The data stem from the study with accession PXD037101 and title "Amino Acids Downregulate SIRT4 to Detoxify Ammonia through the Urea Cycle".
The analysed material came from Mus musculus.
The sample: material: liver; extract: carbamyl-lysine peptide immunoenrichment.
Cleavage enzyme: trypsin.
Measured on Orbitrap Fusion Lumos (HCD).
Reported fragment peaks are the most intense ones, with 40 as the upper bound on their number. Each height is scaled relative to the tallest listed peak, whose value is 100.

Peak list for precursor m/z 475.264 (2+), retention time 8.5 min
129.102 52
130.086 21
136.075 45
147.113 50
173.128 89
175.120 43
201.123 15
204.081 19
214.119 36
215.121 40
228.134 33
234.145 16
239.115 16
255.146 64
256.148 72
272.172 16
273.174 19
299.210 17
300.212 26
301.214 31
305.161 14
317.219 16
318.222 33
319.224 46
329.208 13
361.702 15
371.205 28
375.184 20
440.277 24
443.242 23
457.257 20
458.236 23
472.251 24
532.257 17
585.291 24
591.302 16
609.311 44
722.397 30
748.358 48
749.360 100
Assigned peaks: 147.113 is y1 | 234.145 is y2 | 371.205 is y3 | 472.251 is y4 | 609.311 is y5 | 305.161 is y5(2+) | 722.397 is y6 | 361.702 is y6(2+) | 228.134 is b3 | 129.102 is y1-H2O | 130.086 is y1-NH3 | 591.302 is y5-H2O
Potential peptides: {"GAVIHTHSK": "almost certain, 99%"}
Formula: C41H68N14O12
Calculated mass: 948.5141 Da
Intensity explained: 27%
Bond coverage: 6 of 8
From protein: Methylthioribulose-1-phosphate dehydratase (Apip, Q9WVQ5)
Taxon: Mus musculus
Observed mass: 948.513 Da
Order not fixed by the main ion series: G1-V3